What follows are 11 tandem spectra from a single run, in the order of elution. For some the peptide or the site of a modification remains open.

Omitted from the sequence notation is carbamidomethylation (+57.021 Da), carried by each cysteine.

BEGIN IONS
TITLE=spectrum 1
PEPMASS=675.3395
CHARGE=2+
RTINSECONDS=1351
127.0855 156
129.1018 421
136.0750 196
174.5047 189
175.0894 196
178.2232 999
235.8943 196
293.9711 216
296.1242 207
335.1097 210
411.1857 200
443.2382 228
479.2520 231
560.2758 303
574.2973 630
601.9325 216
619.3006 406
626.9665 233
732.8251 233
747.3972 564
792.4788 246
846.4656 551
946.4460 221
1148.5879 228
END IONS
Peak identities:
619.3006 y5
747.3972 y6 +K
846.4656 y7 +V
574.2973 y10++ +TAE
479.2520 y8-H2O++
175.0894 a2
Putative peptide: AMTAEVKDELSR (high)
Theoretical neutral mass: 1348.6657 Da
Intensity explained: 34%
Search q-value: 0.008
Measured neutral mass: 1348.664 Da

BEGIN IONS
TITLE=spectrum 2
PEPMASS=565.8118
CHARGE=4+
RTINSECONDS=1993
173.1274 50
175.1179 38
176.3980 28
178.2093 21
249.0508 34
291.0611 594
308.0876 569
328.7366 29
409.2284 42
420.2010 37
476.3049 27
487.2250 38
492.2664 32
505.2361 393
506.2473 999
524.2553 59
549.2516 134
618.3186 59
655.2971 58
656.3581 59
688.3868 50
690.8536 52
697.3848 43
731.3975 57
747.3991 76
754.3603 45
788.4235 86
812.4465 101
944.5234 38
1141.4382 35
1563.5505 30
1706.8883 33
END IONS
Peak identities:
175.1179 y1 +R
409.2284 y3 +HP
524.2553 y4 +D
655.2971 y5 +M
754.3603 y6 +V
492.2664 b9++
697.3848 b13++
506.2473 y4-H2O
688.3868 b13-H2O++
Putative peptide: RIEQGVGKDIPVTLVMDHPR (high)
Theoretical neutral mass: 2259.2158 Da
Intensity explained: 35%
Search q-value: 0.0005
Measured neutral mass: 2259.218 Da

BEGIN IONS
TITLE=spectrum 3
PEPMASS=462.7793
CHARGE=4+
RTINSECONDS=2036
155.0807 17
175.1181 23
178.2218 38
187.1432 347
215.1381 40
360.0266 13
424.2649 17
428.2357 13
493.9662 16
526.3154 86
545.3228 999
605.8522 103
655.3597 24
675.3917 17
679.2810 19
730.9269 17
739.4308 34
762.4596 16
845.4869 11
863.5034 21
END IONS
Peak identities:
175.1181 y1 +R
605.8522 y11++
493.9662 y13+++ +LR
526.3154 y14+++ +P
545.3228 y15+++ +G
215.1381 b2 +TI
863.5034 b9
428.2357 y3-NH3
655.3597 y5-NH3
675.3917 y12-NH3++
187.1432 a2
155.0807 int(GP)
424.2649 int(GPLR)
Putative peptide: TIGPLRPGALTVNLNRR (high)
Theoretical neutral mass: 1847.0853 Da
Intensity explained: 92%
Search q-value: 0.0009
Measured neutral mass: 1847.088 Da

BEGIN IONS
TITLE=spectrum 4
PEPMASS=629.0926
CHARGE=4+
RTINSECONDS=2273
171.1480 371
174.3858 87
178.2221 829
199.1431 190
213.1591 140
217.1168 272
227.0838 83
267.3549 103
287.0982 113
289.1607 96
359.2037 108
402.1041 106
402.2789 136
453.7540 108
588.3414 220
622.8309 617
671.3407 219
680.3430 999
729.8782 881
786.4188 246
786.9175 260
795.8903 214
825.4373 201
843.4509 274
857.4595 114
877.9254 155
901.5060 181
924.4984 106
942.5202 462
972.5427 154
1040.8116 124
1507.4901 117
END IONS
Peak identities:
402.2789 y3 +RVK
588.3414 y5 +AD
901.5060 y8 +EAI
972.5427 y9 +A
622.8309 y13++
680.3430 y14++ +D
729.8782 y15++ +V
786.4188 y16++ +I
199.1431 b2 +VV
843.4509 b8
942.5202 b9 +V
671.3407 y14-H2O++
825.4373 b8-H2O
171.1480 a2
213.1591 int(VI)
287.0982 int(DGGG)
786.9175 y16++ isotope
Putative peptide: VVVNKDSTVIVDGGGTAEAIADRVK (high)
Theoretical neutral mass: 2512.3497 Da
Intensity explained: 68%
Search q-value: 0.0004
Measured neutral mass: 2512.341 Da

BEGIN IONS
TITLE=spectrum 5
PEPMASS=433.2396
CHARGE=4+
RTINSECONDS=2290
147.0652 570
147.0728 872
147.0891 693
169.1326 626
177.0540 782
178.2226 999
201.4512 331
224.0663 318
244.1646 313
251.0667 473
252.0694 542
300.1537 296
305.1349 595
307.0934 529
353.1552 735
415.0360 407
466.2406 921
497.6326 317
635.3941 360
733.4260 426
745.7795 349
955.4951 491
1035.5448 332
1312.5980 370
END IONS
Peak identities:
244.1646 y2 +PK
955.4951 y8
353.1552 b3 +HSQ
466.2406 b4 +I
Putative peptide: HSQIPVIADIHFQPK (high)
Theoretical neutral mass: 1728.9311 Da
Intensity explained: 19%
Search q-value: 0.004
Measured neutral mass: 1728.929 Da

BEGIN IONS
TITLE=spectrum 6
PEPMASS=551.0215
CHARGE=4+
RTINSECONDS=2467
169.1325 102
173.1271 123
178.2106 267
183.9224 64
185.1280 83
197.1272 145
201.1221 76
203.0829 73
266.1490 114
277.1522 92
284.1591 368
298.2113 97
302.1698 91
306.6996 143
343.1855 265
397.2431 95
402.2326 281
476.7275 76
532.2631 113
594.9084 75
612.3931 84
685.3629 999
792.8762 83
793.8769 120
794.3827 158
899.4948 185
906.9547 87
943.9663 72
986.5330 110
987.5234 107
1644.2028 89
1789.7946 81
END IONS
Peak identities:
612.3931 y5
306.6996 y5++
793.8769 y13++
906.9547 y15++ +LI
203.0829 b2 +MA
794.3827 y13++ isotope
Putative peptide: MAADLIYDHSEDLDPALRR (low)
Measured neutral mass: 2200.057 Da

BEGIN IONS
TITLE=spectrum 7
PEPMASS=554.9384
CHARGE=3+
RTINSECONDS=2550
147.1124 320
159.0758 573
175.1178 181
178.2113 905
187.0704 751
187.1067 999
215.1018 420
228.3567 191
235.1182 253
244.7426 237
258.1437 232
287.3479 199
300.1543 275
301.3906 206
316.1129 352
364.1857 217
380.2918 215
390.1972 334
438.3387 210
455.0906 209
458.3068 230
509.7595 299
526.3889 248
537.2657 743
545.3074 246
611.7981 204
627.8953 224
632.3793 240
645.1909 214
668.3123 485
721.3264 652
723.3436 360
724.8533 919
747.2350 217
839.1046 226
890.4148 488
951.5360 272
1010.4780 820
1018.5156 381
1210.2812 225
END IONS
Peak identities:
175.1178 y1 +R
458.3068 y4 +IAV
890.4148 y8
1018.5156 y9 +K
509.7595 y9++
668.3123 y12++ +DAM
724.8533 y13++ +I
215.1018 b2 +DV
187.1067 a2
300.1543 int(IDA)
Putative peptide: DVIDAMKDDSDIAVR (high)
Theoretical neutral mass: 1661.7931 Da
Intensity explained: 31%
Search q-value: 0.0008
Measured neutral mass: 1661.793 Da

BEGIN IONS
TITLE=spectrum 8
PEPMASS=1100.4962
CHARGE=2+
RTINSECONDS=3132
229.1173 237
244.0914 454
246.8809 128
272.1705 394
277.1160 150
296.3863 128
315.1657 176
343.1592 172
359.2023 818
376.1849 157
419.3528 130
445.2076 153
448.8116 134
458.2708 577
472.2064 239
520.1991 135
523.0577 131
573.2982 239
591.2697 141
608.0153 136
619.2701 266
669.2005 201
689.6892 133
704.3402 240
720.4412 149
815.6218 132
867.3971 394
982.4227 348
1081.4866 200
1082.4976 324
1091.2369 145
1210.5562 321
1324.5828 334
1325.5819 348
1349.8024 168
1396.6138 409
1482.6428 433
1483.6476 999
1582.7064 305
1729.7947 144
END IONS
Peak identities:
272.1705 y2 +PR
359.2023 y3 +S
458.2708 y4 +V
573.2982 y5 +D
704.3402 y6 +M
867.3971 y7 +Y
982.4227 y8 +D
1081.4866 y9 +V
1324.5828 y11 +DQ
1482.6428 y13 +SA
244.0914 b3 +GGE
343.1592 b4 +V
472.2064 b5 +E
619.2701 b6 +F
315.1657 a4
229.1173 int(EV)
277.1160 int(EF)
376.1849 int(VEF)
1325.5819 y11 isotope
Putative peptide: GGEVEFVSADQVDYMDVSPR (very high)
Theoretical neutral mass: 2198.9790 Da
Intensity explained: 57%
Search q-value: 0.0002
Measured neutral mass: 2198.978 Da

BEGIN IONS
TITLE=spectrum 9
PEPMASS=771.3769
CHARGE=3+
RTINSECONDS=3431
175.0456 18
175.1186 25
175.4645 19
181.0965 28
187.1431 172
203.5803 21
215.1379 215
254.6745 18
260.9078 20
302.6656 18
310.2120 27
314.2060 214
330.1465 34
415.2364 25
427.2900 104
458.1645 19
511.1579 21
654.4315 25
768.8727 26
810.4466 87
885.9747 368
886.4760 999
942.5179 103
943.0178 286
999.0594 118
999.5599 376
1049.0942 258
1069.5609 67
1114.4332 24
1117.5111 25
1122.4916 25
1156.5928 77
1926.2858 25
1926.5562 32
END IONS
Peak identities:
175.1186 y1 +R
810.4466 y6
1069.5609 y9 +TSA
1156.5928 y10 +S
768.8727 y14++
330.1465 b3 +MPT
Putative peptide: MPTLWFADGHSTSAPVYLYR (high)
Theoretical neutral mass: 2311.1096 Da
Intensity explained: 8%
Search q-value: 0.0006
Measured neutral mass: 2311.109 Da

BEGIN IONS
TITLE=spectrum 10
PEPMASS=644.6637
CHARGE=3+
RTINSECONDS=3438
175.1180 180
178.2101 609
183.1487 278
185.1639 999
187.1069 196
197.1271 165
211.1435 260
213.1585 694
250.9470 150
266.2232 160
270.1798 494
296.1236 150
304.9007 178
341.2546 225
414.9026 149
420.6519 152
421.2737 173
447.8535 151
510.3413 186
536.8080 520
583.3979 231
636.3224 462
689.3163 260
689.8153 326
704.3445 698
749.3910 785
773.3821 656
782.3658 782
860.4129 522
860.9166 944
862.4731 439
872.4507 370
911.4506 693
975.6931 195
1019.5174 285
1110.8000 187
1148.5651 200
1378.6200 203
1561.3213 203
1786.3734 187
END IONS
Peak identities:
175.1180 y1 +R
636.3224 y4 +FQW
773.3821 y5 +H
872.4507 y6 +V
1019.5174 y7 +F
1148.5651 y8 +E
689.3163 y10++ +DN
782.3658 y12++ +SV
860.4129 y14++ +GV
213.1585 b2 +VL
270.1798 b3 +G
185.1639 a2
187.1069 int(VS)
689.8153 y10++ isotope
860.9166 y14++ isotope
Putative peptide: VLGVSVDNEFVHFQWR (very high)
Theoretical neutral mass: 1930.9690 Da
Intensity explained: 50%
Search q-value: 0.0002
Measured neutral mass: 1930.969 Da

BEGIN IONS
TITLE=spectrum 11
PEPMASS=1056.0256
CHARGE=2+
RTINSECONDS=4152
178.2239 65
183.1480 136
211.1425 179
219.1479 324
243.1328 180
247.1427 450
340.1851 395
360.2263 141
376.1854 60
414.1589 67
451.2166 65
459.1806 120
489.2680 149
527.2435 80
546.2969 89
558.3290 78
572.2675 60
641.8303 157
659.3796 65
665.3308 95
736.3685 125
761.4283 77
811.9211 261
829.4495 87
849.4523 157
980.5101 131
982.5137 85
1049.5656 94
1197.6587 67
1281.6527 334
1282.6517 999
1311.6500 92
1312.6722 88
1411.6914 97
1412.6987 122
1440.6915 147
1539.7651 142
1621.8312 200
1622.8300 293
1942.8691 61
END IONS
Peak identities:
665.3308 y5
736.3685 y6 +A
849.4523 y7 +L
1049.5656 y9 +TV
1311.6500 y11 +DF
1440.6915 y12 +E
1539.7651 y13 +V
459.1806 b5
572.2675 b6 +I
Putative peptide: ASDNAIVEDFTVLAAQYQR (high)
Theoretical neutral mass: 2110.0331 Da
Intensity explained: 16%
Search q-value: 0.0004
Measured neutral mass: 2110.037 Da
Further peaks fit a co-eluting peptide: FVIEPLEPGFGYTLGNSLR, charge 2, m/z 1055.06; its peaks: b2 247.1427, b3 360.2263, b4 489.2680, y5 546.2969, y6 659.3796, y9 980.5101, b9 982.5137, y12 1281.6527

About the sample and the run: This one is from Mycolicibacterium smegmatis. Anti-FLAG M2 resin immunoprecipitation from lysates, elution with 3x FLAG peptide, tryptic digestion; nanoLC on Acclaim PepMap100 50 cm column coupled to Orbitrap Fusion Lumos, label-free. Sample details: material: cells; genotype: CarD-FLAG; treatment: anhydrotetracycline induction; dose: 1 ng/mL anhydrotetracycline; time: stationary phase (24 h); medium: Middlebrook 7H9 with 0.2% glycerol and 0.05% Tween 80; extract: anti-FLAG immunoprecipitation eluate. The proteins underwent trypsin digestion. Instrument: Orbitrap Fusion Lumos; fragmentation: HCD.